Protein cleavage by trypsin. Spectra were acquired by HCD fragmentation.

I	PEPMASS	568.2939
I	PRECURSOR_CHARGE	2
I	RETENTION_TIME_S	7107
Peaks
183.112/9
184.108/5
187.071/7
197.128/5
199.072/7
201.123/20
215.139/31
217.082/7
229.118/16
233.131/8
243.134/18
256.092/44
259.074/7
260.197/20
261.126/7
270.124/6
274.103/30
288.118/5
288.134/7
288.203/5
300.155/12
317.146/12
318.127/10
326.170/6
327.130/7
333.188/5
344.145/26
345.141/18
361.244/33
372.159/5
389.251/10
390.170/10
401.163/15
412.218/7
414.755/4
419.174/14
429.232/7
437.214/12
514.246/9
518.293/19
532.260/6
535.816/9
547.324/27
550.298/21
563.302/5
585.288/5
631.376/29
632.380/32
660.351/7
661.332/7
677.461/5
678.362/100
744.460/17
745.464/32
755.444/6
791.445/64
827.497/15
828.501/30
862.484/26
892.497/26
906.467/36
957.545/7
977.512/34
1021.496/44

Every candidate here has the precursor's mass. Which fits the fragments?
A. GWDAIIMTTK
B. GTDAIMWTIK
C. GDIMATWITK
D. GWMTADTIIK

Candidate B.

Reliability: 0.99
What each peak is: 256.092 -> b3-H2O, 260.197 -> y2, 274.103 -> b3, 288.118 -> internal-TDA, 300.155 -> internal-DAI, 317.146 -> a4, 327.130 -> b4-H2O, 345.141 -> b4, 361.244 -> y3, 401.163 -> internal-MWT-H2O, 419.174 -> internal-MWT, 532.260 -> internal-IMWT, 547.324 -> y4, 660.351 -> y5-H2O, 661.332 -> y5-NH3, 678.362 -> y5, 791.445 -> y6, 862.484 -> y7, 977.512 -> y8
Further peaks fit a co-eluting peptide: LEM(ox)LLETLR [z=2] - 243.134 -> b2, 288.203 -> y2, 389.251 -> y3, 390.170 -> b3, 518.293 -> y4, 631.376 -> y5, 744.460 -> y6